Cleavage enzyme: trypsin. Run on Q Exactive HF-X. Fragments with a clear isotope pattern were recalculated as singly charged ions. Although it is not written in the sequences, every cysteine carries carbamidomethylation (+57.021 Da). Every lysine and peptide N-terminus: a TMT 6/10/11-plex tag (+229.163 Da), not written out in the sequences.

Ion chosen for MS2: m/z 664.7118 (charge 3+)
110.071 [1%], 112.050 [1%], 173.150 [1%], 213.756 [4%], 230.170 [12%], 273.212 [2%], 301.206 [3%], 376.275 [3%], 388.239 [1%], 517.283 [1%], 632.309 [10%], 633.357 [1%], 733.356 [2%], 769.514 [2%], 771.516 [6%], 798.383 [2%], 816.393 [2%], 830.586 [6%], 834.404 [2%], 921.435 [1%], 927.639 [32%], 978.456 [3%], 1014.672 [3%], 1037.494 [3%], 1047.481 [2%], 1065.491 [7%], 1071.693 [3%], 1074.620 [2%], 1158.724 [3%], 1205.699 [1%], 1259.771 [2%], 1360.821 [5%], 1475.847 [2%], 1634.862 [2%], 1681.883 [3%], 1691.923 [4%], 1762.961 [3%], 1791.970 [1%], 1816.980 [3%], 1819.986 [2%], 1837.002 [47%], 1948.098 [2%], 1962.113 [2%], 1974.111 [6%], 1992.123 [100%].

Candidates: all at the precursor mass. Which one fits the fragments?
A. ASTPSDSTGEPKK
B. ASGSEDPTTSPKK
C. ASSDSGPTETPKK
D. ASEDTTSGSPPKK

ASEDTTSGSPPKK, choice D. Counting the matched b and y ions gives 5 for A, 5 for B, 5 for C and 19 for D.

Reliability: 99%
Fragment annotation:
ion	m/z
whole tag	230.170
a1	273.212
b1	301.206
y1	376.275
b2	388.239
b3	517.283
b4	632.309
b5	733.356
b6-H2O	816.393
y3	830.586
b6	834.404
b7	921.435
y4	927.639
b8	978.456
y5	1014.672
a9	1037.494
b9-H2O	1047.481
b9	1065.491
y6	1071.693
y7	1158.724
y8	1259.771
y9	1360.821
y10	1475.847
y12	1691.923
prec	1992.123